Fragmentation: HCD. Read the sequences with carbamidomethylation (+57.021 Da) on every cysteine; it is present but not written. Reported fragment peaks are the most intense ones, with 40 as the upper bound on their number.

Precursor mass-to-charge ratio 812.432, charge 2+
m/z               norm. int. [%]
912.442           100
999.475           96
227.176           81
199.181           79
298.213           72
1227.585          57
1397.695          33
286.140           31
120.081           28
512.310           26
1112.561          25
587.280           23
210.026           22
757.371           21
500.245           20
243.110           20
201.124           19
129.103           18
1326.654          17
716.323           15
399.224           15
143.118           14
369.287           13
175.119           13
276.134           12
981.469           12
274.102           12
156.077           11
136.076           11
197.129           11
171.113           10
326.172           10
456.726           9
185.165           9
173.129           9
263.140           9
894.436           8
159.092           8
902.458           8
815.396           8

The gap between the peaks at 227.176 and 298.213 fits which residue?
Here the gap is 71.037, a match for alanine (A) with its residue mass of 71.037.

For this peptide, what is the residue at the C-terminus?
Histidine, symbol H.

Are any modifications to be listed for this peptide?
No, none.

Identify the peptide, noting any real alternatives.
LIAVDISPVESTGVSH
How sure: very strong

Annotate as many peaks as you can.
y1	156.08
y2	243.11
y5	500.25
y6	587.28
y7	716.32
y8	815.40
y9	912.44
y9^2	456.73
y10	999.48
y11	1112.56
y12	1227.59
y13	1326.65
y14	1397.70
b2	227.18
b3	298.21
b5	512.31
y9-18	894.44
y10-18	981.47
a2	199.18
internal-AV-28	143.12
internal-AV	171.11
internal-IS-28	173.13
internal-PV	197.13
internal-IS	201.12
internal-AVD	286.14
internal-PVE	326.17
internal-IAVD	399.22

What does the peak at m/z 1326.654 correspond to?
At m/z 1326.654: y13, corresponding to the last 13 residues (VDISPVESTGVSH), charge 1+.

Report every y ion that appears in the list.
y1, y2, y5, y6, y7, y8, y9, y10, y11, y12, y13 and y14.

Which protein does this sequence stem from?
sn-1-specific diacylglycerol lipase ABHD11 (ABHD11, Q8NFV4), residues 152 to 167.

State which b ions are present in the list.
b2, b3 and b5.